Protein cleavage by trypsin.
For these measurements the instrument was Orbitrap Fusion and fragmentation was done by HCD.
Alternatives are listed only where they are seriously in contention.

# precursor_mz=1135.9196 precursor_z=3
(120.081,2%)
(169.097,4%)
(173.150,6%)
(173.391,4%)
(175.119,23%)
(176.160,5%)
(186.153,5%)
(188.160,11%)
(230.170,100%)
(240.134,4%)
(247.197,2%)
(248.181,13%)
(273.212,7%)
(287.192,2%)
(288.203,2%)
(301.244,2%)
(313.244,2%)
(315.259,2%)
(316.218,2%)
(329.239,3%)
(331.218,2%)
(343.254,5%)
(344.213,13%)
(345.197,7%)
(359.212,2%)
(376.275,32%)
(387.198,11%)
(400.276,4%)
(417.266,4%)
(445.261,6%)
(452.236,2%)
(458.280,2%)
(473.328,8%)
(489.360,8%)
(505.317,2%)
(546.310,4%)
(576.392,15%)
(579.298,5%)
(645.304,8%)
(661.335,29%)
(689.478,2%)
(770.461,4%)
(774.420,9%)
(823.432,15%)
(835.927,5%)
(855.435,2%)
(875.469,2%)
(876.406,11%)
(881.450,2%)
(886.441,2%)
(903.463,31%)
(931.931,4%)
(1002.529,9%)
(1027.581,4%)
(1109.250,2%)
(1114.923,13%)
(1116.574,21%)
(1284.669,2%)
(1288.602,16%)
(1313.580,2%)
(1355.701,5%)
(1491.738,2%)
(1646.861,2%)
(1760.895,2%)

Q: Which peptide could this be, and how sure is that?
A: {"[TMT6plex]-NTTDLEVNPAALIDK[TMT6plex]PSLDISSSDM[Oxidation]ER": 0.99}

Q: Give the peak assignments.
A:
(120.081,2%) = unknown
(169.097,4%) = unknown
(173.150,6%) = unknown
(173.391,4%) = unknown
(175.119,23%) = y1
(176.160,5%) = unknown
(186.153,5%) = unknown
(188.160,11%) = unknown
(230.170,100%) = cleaved tag
(240.134,4%) = int PAA
(247.197,2%) = unknown
(248.181,13%) = unknown
(273.212,7%) = unknown
(287.192,2%) = unknown
(288.203,2%) = unknown
(301.244,2%) = unknown
(313.244,2%) = unknown
(315.259,2%) = unknown
(316.218,2%) = a1
(329.239,3%) = unknown
(331.218,2%) = unknown
(343.254,5%) = unknown
(344.213,13%) = b1
(345.197,7%) = unknown
(359.212,2%) = unknown
(376.275,32%) = unknown
(387.198,11%) = y3-CH4SO
(400.276,4%) = unknown
(417.266,4%) = a2
(445.261,6%) = b2
(452.236,2%) = unknown
(458.280,2%) = unknown
(473.328,8%) = unknown
(489.360,8%) = unknown
(505.317,2%) = unknown
(546.310,4%) = b3
(576.392,15%) = unknown
(579.298,5%) = unknown
(645.304,8%) = unknown
(661.335,29%) = b4
(689.478,2%) = unknown
(770.461,4%) = unknown
(774.420,9%) = b5
(823.432,15%) = y13-CH4SO(2+)
(835.927,5%) = unknown
(855.435,2%) = y13(2+)
(875.469,2%) = a6
(876.406,11%) = y8-CH4SO
(881.450,2%) = unknown
(886.441,2%) = b6-NH3
(903.463,31%) = b6
(931.931,4%) = unknown
(1002.529,9%) = b7
(1027.581,4%) = b15(2+)
(1109.250,2%) = unknown
(1114.923,13%) = unknown
(1116.574,21%) = b8
(1284.669,2%) = b10
(1288.602,16%) = y12-CH4SO
(1313.580,2%) = unknown
(1355.701,5%) = b11
(1491.738,2%) = unknown
(1646.861,2%) = unknown
(1760.895,2%) = y14-CH4SO

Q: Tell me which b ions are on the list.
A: b1, b2, b3, b4, b5, b6, b7, b8, b10, b11 and b15.